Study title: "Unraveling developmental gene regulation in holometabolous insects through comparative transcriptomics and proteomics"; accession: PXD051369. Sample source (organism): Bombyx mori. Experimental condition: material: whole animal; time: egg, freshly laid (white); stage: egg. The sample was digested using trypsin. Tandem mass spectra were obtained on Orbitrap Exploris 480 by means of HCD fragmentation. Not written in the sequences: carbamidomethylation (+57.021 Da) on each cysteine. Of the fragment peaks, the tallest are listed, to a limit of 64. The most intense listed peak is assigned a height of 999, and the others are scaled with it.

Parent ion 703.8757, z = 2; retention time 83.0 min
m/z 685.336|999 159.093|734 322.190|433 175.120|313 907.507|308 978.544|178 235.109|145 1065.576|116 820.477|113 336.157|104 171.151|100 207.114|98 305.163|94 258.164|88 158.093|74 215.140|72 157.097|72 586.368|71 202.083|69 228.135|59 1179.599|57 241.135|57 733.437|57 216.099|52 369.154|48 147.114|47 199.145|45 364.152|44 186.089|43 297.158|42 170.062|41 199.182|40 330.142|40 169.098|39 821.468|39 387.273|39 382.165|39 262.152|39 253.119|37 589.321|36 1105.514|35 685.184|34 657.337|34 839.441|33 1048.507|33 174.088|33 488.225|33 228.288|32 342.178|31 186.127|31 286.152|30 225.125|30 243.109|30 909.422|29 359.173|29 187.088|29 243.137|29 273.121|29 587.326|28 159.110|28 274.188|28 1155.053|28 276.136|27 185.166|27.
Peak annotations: y1 175.120, y2 274.188, y3 387.273, y5 586.368, y6 733.437, y7 820.477, y8 907.507, y9 978.544, y10 1065.576, y11 1179.599, b2 157.097, b3 228.135, b4 342.178, y1-NH3 158.093, internal GAN 243.109, internal ANS 273.121, internal GANS 330.142
Interpretation: VGANSASSFAQLVR
Assignment confidence: confident
Calculated mass: 1405.7314 Da; Mass error: +3.9 ppm; Residues whose order the peaks leave open: V1-G2, A10-Q11